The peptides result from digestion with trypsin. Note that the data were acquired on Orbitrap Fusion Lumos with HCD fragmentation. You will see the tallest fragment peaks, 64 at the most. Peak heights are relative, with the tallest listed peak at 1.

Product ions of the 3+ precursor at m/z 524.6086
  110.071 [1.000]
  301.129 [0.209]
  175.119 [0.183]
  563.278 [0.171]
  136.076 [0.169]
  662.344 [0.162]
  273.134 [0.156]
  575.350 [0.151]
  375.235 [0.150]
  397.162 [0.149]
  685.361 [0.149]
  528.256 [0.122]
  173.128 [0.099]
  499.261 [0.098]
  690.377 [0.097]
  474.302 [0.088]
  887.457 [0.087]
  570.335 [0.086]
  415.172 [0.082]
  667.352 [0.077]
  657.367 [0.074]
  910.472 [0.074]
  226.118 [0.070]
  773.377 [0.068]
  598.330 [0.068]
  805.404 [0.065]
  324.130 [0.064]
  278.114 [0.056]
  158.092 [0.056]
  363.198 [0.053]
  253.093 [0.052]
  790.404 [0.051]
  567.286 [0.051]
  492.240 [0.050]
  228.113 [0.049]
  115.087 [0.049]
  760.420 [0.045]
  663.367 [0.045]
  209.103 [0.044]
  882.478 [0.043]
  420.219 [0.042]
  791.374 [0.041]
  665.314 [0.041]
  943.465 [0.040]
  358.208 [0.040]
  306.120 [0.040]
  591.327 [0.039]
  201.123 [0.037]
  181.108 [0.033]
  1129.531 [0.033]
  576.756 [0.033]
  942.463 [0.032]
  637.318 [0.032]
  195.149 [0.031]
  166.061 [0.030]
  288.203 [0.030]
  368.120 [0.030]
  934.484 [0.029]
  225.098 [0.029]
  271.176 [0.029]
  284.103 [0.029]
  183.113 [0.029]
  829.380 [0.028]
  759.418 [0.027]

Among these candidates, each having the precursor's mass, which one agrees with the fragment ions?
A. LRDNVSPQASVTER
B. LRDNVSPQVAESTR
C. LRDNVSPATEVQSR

Option: B; peptide: LRDNVSPQVAESTR. b and y ions matched in the spectrum: 8 for A, 11 for B and 6 for C.

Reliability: high, 99%
Fragment annotation:
y(1)-NH3	158.092
y(1)	175.119
y(5)-H2O++	273.134
y(3)	363.198
y(4)	492.240
b(4)	499.261
y(5)	563.278
a(5)	570.335
b(5)	598.330
a(6)	657.367
y(6)	662.344
b(6)-H2O	667.352
b(6)	685.361
y(7)-NH3	773.377
y(7)	790.404
a(8)	882.478
y(8)	887.457
b(8)	910.472